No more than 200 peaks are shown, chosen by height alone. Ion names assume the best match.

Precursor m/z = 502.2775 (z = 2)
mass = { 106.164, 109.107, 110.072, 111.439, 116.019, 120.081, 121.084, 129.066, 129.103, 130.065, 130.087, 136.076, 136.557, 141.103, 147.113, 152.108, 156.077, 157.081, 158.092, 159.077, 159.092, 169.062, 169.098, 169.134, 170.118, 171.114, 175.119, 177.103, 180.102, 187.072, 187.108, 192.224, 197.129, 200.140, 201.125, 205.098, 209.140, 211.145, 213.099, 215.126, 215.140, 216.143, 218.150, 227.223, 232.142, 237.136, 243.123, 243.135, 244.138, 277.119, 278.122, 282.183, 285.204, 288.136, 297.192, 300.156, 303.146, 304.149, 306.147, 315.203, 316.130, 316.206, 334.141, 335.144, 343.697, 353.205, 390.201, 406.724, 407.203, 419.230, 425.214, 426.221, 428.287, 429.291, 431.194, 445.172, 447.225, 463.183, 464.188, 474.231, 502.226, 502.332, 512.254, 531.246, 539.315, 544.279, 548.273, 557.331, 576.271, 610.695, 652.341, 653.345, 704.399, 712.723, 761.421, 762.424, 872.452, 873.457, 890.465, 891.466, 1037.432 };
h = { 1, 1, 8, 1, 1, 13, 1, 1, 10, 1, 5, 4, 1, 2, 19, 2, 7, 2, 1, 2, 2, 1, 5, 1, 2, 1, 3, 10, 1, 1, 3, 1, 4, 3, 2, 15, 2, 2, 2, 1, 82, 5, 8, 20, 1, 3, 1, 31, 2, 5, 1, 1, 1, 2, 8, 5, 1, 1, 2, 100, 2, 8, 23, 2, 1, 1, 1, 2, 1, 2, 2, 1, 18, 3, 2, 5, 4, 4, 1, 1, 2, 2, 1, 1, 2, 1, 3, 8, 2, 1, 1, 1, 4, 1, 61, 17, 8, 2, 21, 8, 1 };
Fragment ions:
  315.203 y3
  215.140 a2
  761.421 y7
  243.135 b2
  334.141 internal EGF
  890.465 y8
  147.113 y1
  428.287 y4
  762.424 y7 13C
  205.098 internal GF
  120.081 immonium F
  129.103 y1-H2O
  177.103 internal GF-CO
  872.452 y8-H2O
  316.206 y3 13C
  218.150 y2
  297.192 y3-H2O
  891.466 y8 13C
  557.331 y5
  300.156 b3
  277.119 internal FE
  216.143 a2 13C
  130.087 y1-NH3
  169.098 internal PA
  704.399 y6
  463.183 internal EGFE
  447.225 b4
  200.140 y2-H2O
  429.291 y4 13C
  548.273 a5
  316.130 internal EGF-H2O
  419.230 a4
  141.103 internal PA-CO
  539.315 y5-H2O
  335.144 internal EGF 13C
  873.457 y8-H2O 13C
  244.138 b2 13C
  576.271 b5
  159.077 internal EG-CO
  211.145 internal LP
  201.125 y2-NH3
  187.072 internal EG
  121.084 immonium F 13C
  464.188 internal EGFE 13C
  282.183 internal LPA
  390.201 internal FEL
  343.697 y6-H2O 2+
  169.062 internal EG-H2O
  278.122 internal FE 13C
Ranking: {"LEGFELPAK": "99%"}
Modifications: none
Share of listed intensity explained: 82%
Cleavages seen: 8 of 8
Residues the ladder does not order: none

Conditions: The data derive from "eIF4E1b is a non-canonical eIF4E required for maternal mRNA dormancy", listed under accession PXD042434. Sample from Danio rerio. Digestion: trypsin. Method used for fragmentation: HCD.